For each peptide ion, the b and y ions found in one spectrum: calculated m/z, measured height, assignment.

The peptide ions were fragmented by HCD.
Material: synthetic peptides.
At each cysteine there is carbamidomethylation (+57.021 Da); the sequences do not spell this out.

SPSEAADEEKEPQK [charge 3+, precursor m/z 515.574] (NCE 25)
147.113: 43 <y1>
185.092: 258 <b2>
272.124: 30 <b3>
275.171: 2 <y2>
315.184: 19 <y5++>
372.224: 87 <y3>
379.706: 59 <y6++>
401.167: 30 <b4>
444.227: 55 <y7++>
472.204: 22 <b5>
501.267: 32 <y4>
501.741: 30 <y8++>
537.259: 78 <y9++>
543.241: 14 <b6>
572.778: 264 <y10++>
587.249: 30 <b11++>
629.362: 27 <y5>
635.775: 10 <b12++>
637.299: 145 <y11++>
658.268: 38 <b7>
680.815: 999 <y12++>
699.805: 22 <b13++>
729.341: 92 <y13++>
758.404: 17 <y6>
787.310: 22 <b8>
887.447: 10 <y7>
916.353: 10 <b9>
1002.474: 15 <y8>
1073.511: 6 <y9>
1144.548: 7 <y10>
1173.491: 5 <b11>

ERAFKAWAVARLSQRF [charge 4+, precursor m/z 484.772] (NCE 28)
166.086: 520 <y1>
352.198: 206 <b6++>
357.188: 23 <b3>
411.900: 62 <y10+++>
435.579: 26 <y11+++>
439.254: 94 <y7++>
445.238: 95 <b7++>
450.246: 22 <y3>
467.270: 26 <b12+++>
478.277: 69 <y12+++>
488.788: 301 <y8++>
504.257: 168 <b4>
524.307: 999 <y9++>
530.290: 40 <b9++>
550.979: 22 <y14+++>
617.346: 692 <y10++>
632.352: 224 <b5>
652.865: 339 <y11++>
703.389: 73 <b6>

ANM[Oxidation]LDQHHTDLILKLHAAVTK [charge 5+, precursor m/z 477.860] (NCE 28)
147.113: 357 <y1>
186.087: 414 <b2>
248.160: 185 <y2>
313.685: 223 <y6++>
327.547: 122 <y9+++>
333.123: 183 <b3>
347.229: 194 <y3>
365.241: 113 <y10+++>
370.227: 175 <y7++>
402.936: 111 <y11+++>
418.266: 247 <y4>
434.274: 252 <y8++>
489.303: 206 <y5>
490.816: 999 <y9++>
520.647: 257 <y14+++>
547.358: 139 <y10++>
590.246: 302 <b10++>
603.900: 148 <y11++>
626.362: 312 <y6>
646.788: 291 <b11++>
647.362: 528 <y17+++>
680.355: 728 <b18+++>
685.057: 307 <y18+++>
739.446: 217 <y7>

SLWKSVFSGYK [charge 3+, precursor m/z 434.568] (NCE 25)
147.113: 73 <y1>
201.123: 257 <b2>
227.618: 36 <y4++>
258.152: 6 <b4++>
301.153: 98 <y5++>
310.176: 51 <y2>
351.203: 5 <b6++>
367.198: 149 <y3>
387.203: 27 <b3>
454.230: 531 <y4>
458.250: 118 <y8++>
515.298: 31 <b4>
551.290: 999 <y9++>
601.298: 350 <y5>
607.832: 75 <y10++>
700.366: 72 <y6>
701.398: 131 <b6>
787.398: 664 <y7>
848.466: 16 <b7>
915.493: 114 <y8>

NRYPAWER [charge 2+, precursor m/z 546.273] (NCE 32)
175.119: 999 <y1>
271.151: 388 <b2>
304.162: 61 <y2>
329.669: 123 <y5++>
394.696: 38 <b6++>
411.201: 64 <y6++>
434.215: 171 <b3>
459.217: 34 <b7++>
489.251: 65 <y7++>
490.241: 63 <y3>
561.278: 66 <y4>
602.305: 344 <b5>
658.331: 852 <y5>
788.384: 329 <b6>
821.394: 633 <y6>
917.426: 595 <b7>

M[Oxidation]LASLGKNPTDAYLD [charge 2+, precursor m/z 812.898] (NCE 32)
134.045: 21 <y1>
247.129: 428 <y2>
261.127: 999 <b2>
332.164: 770 <b3>
410.192: 52 <y3>
419.196: 201 <b4>
464.750: 23 <b9++>
515.273: 51 <b10++>
532.280: 104 <b5>
572.787: 305 <b11++>
589.301: 51 <b6>
608.306: 320 <b12++>
689.837: 52 <b13++>
717.396: 59 <b7>
794.357: 120 <y7>
831.439: 200 <b8>
908.400: 23 <y8>
1036.495: 23 <y9>
1093.516: 116 <y10>
1144.567: 64 <b11>
1206.600: 36 <y11>
1215.604: 256 <b12>
1293.632: 78 <y12>
1364.669: 56 <y13>
1378.667: 67 <b13>

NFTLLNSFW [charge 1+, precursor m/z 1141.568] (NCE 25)
205.097: 85 <y1>
262.119: 443 <b2>
352.166: 221 <y2>
363.166: 448 <b3>
439.198: 71 <y3>
476.250: 902 <b4>
553.241: 243 <y4>
589.334: 999 <b5>
666.325: 535 <y5>
703.377: 416 <b6>
779.409: 218 <y6>
790.409: 789 <b7>
880.456: 117 <y7>
937.478: 442 <b8>

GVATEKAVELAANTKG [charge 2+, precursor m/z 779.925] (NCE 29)
157.097: 471 <b2>
204.134: 825 <y2>
228.134: 455 <b3>
305.182: 584 <y3>
329.182: 329 <b4>
419.225: 525 <y4>
443.237: 86 <b9++>
458.225: 303 <b5>
490.262: 466 <y5>
499.779: 140 <b10++>
535.298: 220 <b11++>
551.317: 262 <y11++>
561.299: 519 <y6>
570.817: 103 <b12++>
586.320: 139 <b6>
615.838: 107 <y12++>
627.838: 52 <b13++>
657.357: 737 <b7>
666.362: 415 <y13++>
674.383: 394 <y7>
678.362: 345 <b14++>
701.880: 767 <y14++>
742.409: 73 <b15++>
751.415: 130 <y15++>
756.425: 526 <b8>
803.426: 609 <y8>
885.468: 472 <b9>
902.494: 577 <y9>
973.531: 999 <y10>
998.552: 432 <b10>
1069.589: 406 <b11>
1101.626: 659 <y11>
1140.626: 428 <b12>
1230.669: 292 <y12>
1254.669: 272 <b13>
1331.717: 187 <y13>
1355.717: 243 <b14>
1402.754: 98 <y14>

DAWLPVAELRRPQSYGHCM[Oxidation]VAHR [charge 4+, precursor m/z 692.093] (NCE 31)
175.119: 199 <y1>
187.071: 114 <b2>
312.178: 33 <y2>
373.151: 497 <b3>
383.215: 80 <y3>
395.178: 157 <y6++>
482.283: 87 <y4>
486.235: 53 <b4>
583.287: 25 <b5>
628.646: 30 <y15+++>
629.319: 80 <y5>
659.674: 23 <b17+++>
682.356: 29 <b6>
760.713: 999 <y19+++>
762.030: 186 <b19+++>
789.349: 65 <y6>
798.407: 398 <y20+++>
860.434: 336 <y21+++>
920.479: 53 <b16++>
989.008: 108 <b17++>